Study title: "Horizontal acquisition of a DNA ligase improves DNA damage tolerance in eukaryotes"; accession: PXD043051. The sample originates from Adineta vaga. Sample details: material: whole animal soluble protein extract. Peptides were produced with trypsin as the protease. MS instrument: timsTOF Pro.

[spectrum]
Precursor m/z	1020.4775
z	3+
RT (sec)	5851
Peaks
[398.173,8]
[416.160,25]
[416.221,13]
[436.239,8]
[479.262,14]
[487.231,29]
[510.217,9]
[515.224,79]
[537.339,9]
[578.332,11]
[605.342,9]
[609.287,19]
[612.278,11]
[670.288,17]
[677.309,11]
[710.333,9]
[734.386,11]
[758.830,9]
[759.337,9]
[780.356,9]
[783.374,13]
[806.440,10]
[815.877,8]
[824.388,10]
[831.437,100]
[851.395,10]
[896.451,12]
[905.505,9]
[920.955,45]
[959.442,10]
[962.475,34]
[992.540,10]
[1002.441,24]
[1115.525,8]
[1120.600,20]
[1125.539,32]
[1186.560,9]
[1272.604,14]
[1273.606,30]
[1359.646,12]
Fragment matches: 831.437 -> y7, 515.224 -> b4, 962.475 -> y8, 1125.539 -> y9, 487.231 -> a4, 416.160 -> b3, 609.287 -> internal PPADEV, 1272.604 -> y10, 416.221 -> y7²⁺, 1359.646 -> y11, 734.386 -> y6, 612.278 -> b5, 510.217 -> internal PPADE, 605.342 -> y5, 398.173 -> internal SFY
Best candidate: WDNVPPADEVTYELASFYMPEAVYPR
Confidence in the match: 90%
Modified residues: none | Molecular formula: C142H199N31O43S | Monoisotopic mass: 3058.4059 Da | Bond coverage: 10 of 25 | Neutral mass: 3058.411 Da | Stretches of unproven order: W1-N3, P6-A15, A22-R26